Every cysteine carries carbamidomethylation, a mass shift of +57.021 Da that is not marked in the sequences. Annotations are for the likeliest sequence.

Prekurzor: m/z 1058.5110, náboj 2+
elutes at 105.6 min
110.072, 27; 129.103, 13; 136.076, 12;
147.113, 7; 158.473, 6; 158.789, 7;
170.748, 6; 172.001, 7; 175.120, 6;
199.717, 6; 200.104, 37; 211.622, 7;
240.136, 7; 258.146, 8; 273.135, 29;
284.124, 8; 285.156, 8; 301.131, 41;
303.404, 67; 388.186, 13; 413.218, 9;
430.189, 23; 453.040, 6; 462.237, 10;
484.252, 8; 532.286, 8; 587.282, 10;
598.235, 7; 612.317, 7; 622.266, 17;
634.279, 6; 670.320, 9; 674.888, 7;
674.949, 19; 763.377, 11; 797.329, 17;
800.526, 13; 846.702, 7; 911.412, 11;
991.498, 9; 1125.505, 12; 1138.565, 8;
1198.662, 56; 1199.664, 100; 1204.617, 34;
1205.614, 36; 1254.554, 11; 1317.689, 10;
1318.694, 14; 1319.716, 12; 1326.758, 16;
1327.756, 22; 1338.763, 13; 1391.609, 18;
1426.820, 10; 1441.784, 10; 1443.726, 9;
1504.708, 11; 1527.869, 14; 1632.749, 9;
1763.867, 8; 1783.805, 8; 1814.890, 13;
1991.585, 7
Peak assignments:
mz,ion
147.113,y1+
462.237,y3+
622.266,y4+
1125.505,y8+
1254.554,y9+
1391.609,y10+
1504.708,y11+
1632.749,y12+
200.104,b2+
413.218,b4+
484.252,b5+
612.317,b6+
991.498,b9+
1138.565,b10+
129.103,y1-H2O+
258.146,y2-H2O+
285.156,VNA internal
110.072,Imm-H
Possible peptides:
1. AQVNAQIHEFNEICWEK | fairly high, 90%
Modified residues: only the fixed ones
Mass error: +10.9 ppm
Share of listed intensity explained: 23%
Protein match: Mitochondrial import inner membrane translocase subunit Tim8 (Tim8, Q9Y1A3)
Protein positions: 25-41
Precursor neutral mass: 2115.007 Da

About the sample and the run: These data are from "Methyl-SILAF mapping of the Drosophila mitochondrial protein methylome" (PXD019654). The sample was sourced from Drosophila melanogaster. Enzyme used for proteolysis: trypsin. The technique used to fragment the peptides was HCD.